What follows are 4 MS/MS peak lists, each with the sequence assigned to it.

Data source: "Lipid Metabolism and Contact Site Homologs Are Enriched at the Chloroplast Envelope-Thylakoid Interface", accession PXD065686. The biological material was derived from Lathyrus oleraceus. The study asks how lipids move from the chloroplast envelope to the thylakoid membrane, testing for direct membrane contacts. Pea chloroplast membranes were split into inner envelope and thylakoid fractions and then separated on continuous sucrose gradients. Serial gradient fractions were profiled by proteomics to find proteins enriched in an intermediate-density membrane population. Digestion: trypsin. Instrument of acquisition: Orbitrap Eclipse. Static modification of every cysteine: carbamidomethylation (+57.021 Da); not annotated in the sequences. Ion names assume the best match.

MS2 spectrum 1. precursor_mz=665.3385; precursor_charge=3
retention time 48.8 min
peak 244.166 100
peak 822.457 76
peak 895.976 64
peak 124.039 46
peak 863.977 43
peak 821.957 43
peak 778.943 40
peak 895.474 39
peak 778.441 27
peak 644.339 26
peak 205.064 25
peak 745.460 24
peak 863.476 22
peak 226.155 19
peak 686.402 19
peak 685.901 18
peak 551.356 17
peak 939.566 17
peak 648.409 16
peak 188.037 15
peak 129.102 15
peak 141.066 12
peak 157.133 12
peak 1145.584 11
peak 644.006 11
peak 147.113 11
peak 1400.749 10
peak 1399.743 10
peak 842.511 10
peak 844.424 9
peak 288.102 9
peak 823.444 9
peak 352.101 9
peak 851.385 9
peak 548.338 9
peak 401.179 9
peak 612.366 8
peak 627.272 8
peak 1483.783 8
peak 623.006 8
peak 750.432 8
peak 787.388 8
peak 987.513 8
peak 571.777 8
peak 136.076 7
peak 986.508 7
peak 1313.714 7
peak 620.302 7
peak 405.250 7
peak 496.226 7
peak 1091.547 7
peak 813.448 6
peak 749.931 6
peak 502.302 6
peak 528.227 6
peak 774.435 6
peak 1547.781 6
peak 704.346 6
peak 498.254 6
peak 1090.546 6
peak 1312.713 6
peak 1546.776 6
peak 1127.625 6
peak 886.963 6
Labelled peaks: 147.113: y1; 244.166: y2; 551.356: y5; 648.409: y6; 745.460: y7; 842.511: y8; 939.566: y9; 548.338: y10^2; 612.366: y11^2; 685.901: y12^2; 749.931: y13^2; 778.441: y14^2; 821.957: y15^2; 895.474: y16^2; 205.064: b2; 352.101: b3; 528.227: b9^2; 129.102: y1-H2O; 226.155: y2-H2O; 813.448: y15-NH3^2; 863.476: y16-CH4SO^2; 886.963: y16-NH3^2; 141.066: b2-CH4SO; 288.102: b3-CH4SO; 644.006: parent-CH4SO^3; 405.250: internal-PPPL; 502.302: internal-PPPPL; 686.402: y12^2 13C; 750.432: y13^2 13C; 778.943: y14^2 13C; 822.457: y15^2 13C; 863.977: y16-CH4SO^2 13C; 895.976: y16^2 13C
Top hit: GM[Oxidation]M[Oxidation]SGQFQRPPPPPPLPK [0.99]
Elemental formula: C89H140N24O24S2
Precursor error: +1.2 ppm
Source protein: Protein hhl1 (KIW84_052824, A0A9D4WT78)
Position in protein: 57-74

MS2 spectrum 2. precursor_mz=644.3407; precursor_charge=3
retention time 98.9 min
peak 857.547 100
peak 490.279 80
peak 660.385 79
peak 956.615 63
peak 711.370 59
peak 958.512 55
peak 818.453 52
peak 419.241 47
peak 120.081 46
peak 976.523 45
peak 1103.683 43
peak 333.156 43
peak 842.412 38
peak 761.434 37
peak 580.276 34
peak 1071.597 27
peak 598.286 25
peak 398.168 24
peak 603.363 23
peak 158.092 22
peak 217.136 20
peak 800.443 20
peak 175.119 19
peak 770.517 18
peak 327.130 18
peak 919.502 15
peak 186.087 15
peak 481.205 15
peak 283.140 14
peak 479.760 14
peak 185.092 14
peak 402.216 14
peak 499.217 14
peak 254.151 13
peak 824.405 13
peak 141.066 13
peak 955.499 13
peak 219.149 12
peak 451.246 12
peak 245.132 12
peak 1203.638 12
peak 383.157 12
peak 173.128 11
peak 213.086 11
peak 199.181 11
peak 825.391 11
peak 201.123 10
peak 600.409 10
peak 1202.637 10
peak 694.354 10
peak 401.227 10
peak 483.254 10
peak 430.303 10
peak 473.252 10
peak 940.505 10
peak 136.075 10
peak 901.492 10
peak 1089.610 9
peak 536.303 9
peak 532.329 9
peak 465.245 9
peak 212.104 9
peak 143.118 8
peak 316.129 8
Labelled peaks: 175.119: y1; 419.241: y3; 490.279: y4; 603.363: y5; 660.385: y6; 761.434: y7; 818.453: y8; 919.502: y9; 976.523: y10; 1089.610: y11; 213.086: b2; 327.130: b3; 398.168: b4; 499.217: b5; 598.286: b6; 711.370: b7; 842.412: b8; 955.499: b9; 158.092: y1-NH3; 402.216: y3-NH3; 473.252: y4-NH3; 800.443: y8-H2O; 901.492: y9-H2O; 451.246: y9-H2O^2; 958.512: y10-H2O; 479.760: y10-H2O^2; 1071.597: y11-H2O; 536.303: y11-H2O^2; 1202.637: y12-H2O; 481.205: b5-H2O; 580.276: b6-H2O; 824.405: b8-H2O; 825.391: b8-NH3; 185.092: a2; 173.128: internal-TV-CO; 201.123: internal-TV; 212.104: internal-PN; 217.136: internal-IM-CO; 245.132: internal-IM; 283.140: internal-PNA; 483.254: internal-PNATV; 120.081: F immonium; 1203.638: y12-H2O 13C
Top hit: DPNATVIMLGTGTGIAPFR [0.99]
Elemental formula: C85H139N23O26S
Precursor error: +1.1 ppm
Looks chimeric with: NAFVSGLGLLGIK (2+, m/z 644.88): 186.087: b2; 333.156: b3; 430.303: y4; 600.409: y6; 770.517: y8; 857.547: y9; 956.615: y10; 1103.683: y11

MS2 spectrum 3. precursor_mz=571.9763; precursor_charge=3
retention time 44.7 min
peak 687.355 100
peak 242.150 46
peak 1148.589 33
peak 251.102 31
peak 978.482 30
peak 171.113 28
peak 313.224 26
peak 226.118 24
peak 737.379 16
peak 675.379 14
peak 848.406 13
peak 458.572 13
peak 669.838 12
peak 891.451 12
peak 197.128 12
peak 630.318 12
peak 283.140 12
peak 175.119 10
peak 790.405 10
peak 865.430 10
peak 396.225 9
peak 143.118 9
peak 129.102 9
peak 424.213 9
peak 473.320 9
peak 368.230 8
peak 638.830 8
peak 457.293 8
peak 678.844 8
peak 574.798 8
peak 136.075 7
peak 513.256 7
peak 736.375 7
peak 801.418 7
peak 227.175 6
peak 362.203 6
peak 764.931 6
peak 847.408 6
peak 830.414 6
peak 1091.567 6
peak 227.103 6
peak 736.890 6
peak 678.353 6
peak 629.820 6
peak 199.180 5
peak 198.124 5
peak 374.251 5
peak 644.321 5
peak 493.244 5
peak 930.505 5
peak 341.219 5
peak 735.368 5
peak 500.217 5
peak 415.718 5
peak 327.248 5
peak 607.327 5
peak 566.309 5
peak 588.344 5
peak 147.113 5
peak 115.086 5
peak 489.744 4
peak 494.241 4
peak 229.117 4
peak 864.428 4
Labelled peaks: 175.119: y1; 374.251: y3; 473.320: y4; 588.344: y5; 675.379: y6; 790.405: y7; 891.451: y8; 978.482: y9; 489.744: y9^2; 1091.567: y10; 1148.589: y11; 574.798: y11^2; 638.830: y12^2; 687.355: y13^2; 736.890: y14^2; 171.113: b2; 242.150: b3; 341.219: b4; 629.820: y12-H2O^2; 630.318: y12-NH3^2; 678.353: y13-H2O^2; 678.844: y13-NH3^2; 143.118: a2; 313.224: a4; 197.128: internal-VP; 198.124: internal-PQ-CO; 226.118: internal-PQ; 283.140: internal-PQG; 396.225: internal-AVPQ
Top hit: IGAVPQGLSTDSDVAKR [0.99]
Elemental formula: C72H124N22O26
Precursor error: +0.8 ppm
Source protein: Endoplasmin homolog (KIW84_060072, A0A9D4VYL1)
Position in protein: 48-64

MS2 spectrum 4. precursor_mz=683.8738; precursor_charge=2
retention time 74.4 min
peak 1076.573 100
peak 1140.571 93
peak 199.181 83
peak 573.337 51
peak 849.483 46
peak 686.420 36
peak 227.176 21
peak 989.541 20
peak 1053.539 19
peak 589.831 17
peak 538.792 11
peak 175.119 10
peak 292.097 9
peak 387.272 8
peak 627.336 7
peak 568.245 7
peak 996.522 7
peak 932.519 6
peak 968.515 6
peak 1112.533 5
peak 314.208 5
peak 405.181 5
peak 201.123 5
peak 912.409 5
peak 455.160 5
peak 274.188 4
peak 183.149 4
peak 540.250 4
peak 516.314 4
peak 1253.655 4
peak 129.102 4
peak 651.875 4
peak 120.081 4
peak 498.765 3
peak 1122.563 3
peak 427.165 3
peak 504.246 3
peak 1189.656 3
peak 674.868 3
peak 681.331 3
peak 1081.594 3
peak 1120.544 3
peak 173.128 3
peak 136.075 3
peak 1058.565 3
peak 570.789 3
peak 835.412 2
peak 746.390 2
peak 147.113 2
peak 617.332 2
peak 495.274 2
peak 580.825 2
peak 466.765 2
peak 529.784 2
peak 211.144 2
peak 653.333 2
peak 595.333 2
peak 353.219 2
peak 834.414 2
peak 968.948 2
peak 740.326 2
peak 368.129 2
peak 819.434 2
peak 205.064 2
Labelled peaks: 175.119: y1; 274.188: y2; 387.272: y3; 516.314: y4; 573.337: y5; 686.420: y6; 849.483: y7; 996.522: y8; 498.765: y8^2; 1053.539: y9; 1140.571: y10; 570.789: y10^2; 1253.655: y11; 627.336: y11^2; 227.176: b2; 314.208: b3; 681.331: b6; 932.519: y8-CH4SO; 466.765: y8-CH4SO^2; 989.541: y9-CH4SO; 1076.573: y10-CH4SO; 1122.563: y10-H2O; 538.792: y10-CH4SO^2; 1189.656: y11-CH4SO; 595.333: y11-CH4SO^2; 353.219: b4-H2O; 617.332: b6-CH4SO; 199.181: a2; 653.333: a6; 651.875: parent-CH4SO^2; 674.868: parent-H2O^2; 173.128: internal-IS-CO; 201.123: internal-IS; 205.064: internal-GM[Oxidation]; 292.097: internal-SGM[Oxidation]; 368.129: internal-GM[Oxidation]Y; 405.181: internal-ISGM[Oxidation]; 455.160: internal-SGM[Oxidation]Y; 136.075: Y immonium
Top hit: IISGM[Oxidation]YLGEIVR [0.99]
Elemental formula: C61H103N15O18S
Precursor error: +0.3 ppm
Source protein: Phosphotransferase (KIW84_046006, A0A9D5AUX6)
Position in protein: 317-328